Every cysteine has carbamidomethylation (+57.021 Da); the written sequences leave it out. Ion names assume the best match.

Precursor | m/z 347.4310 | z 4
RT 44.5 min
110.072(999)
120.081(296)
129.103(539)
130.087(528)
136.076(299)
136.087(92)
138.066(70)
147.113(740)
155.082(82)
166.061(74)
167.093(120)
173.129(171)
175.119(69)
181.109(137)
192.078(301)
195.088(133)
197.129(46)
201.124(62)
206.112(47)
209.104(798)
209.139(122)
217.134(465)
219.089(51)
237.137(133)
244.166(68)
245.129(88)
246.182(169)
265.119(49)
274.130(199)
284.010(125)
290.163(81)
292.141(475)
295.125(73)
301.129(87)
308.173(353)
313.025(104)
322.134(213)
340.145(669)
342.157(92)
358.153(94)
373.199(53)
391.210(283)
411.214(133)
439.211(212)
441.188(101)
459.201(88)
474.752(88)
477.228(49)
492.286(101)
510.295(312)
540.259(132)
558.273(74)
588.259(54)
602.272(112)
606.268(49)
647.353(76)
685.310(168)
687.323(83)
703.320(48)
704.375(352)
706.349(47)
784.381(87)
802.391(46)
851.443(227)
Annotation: y1+ +K at 147.113; y2+ +V at 246.182; y4+ +YT at 510.295; y5+ +H at 647.353; y6+ +G at 704.375; y7+ +F at 851.443; y8++ +P at 474.752; b3+ +MAH at 340.145; b4+ +V at 439.211; y1-H2O+ at 129.103; y1-NH3+ at 130.087; y4-H2O+ at 492.286; b3-H2O+ at 322.134; internal-GH-CO at 167.093; internal-TV-CO at 173.129; internal-AH-CO at 181.109; internal-GH at 195.088; internal-VP at 197.129; internal-TV at 201.124; internal-AH at 209.104; internal-HV-CO at 209.139; internal-PF-CO at 217.134; internal-HV at 237.137; internal-PF at 245.129; internal-YT at 265.119; internal-HY at 301.129; internal-AHV at 308.173; internal-FGH at 342.157; internal-GHY at 358.153; internal-GHYT at 459.201; internal-PFGHY at 602.272; internal-PFGHYT at 703.320; H immonium at 110.072; F immonium at 120.081; Y immonium at 136.076
First choice: MAHVPFGHYTVK
Probability correct: 99%
Alternative assignments: none close
Chemical formula: C65H95N17O15S
Calculated mass: 1385.6914 Da
Observed mass: 1385.695 Da

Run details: Taxon: Homo sapiens. The method of fragmentation was HCD.